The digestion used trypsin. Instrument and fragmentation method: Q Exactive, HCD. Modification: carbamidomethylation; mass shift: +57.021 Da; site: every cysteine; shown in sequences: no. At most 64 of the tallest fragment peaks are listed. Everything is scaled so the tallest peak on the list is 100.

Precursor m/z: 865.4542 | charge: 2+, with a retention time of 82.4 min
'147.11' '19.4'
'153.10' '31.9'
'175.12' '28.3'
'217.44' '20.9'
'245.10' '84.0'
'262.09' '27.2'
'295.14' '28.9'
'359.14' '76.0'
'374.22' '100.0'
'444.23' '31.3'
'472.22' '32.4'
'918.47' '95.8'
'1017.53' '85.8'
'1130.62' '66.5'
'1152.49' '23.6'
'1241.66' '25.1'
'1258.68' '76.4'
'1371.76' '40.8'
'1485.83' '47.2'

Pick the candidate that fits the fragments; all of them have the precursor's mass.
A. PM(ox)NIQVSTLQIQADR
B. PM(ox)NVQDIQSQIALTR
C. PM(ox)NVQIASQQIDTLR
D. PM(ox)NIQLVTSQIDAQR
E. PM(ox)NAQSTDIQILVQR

Answer: D
Matched b and y ions: 9 for A, 5 for B, 5 for C, 11 for D and 5 for E.

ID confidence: near certain, 99%
Fragment annotation: 175.12 is y1; 374.22 is y3; 918.47 is y8; 1017.53 is y9; 1130.62 is y10; 1258.68 is y11; 1371.76 is y12; 245.10 is b2; 359.14 is b3; 472.22 is b4; 1241.66 is b11; 295.14 is b3-CH4SO; 444.23 is a4; 262.09 is M(ox)N internal